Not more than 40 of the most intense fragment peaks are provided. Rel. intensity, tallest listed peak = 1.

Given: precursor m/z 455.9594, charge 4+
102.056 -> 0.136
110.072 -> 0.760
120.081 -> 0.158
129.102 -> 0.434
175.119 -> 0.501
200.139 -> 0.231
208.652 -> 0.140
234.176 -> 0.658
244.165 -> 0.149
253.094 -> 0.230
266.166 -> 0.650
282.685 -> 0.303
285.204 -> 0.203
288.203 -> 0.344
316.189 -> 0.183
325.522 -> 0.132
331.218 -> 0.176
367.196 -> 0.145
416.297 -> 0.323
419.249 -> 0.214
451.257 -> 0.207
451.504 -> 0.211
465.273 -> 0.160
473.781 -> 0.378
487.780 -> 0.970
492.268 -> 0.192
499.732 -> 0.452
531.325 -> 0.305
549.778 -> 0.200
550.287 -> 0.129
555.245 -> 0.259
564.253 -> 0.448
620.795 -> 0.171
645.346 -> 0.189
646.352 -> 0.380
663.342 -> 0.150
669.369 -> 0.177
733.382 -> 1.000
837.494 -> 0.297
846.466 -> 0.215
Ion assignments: y1 175.119, y2 331.218, y8(2+) 499.732, y9(2+) 564.253, y10(2+) 620.795, y6-H2O 733.382, y6-H2O(2+) 367.196, y9-H2O(2+) 555.245, immonium E 102.056, immonium H 110.072, immonium F 120.081
Top hit: C(+71.04)TSFALESC(+57.02)AHPDRR (confidence 35%); alternatively another sequence or form (confidence 65%)
Observed mass: 1819.808 Da

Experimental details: organism=Mus musculus. The sample: genotype: wild type; material: skeletal muscle; extract: integral membrane fraction (carbonate-extracted); time: adult. The proteins underwent trypsin digestion.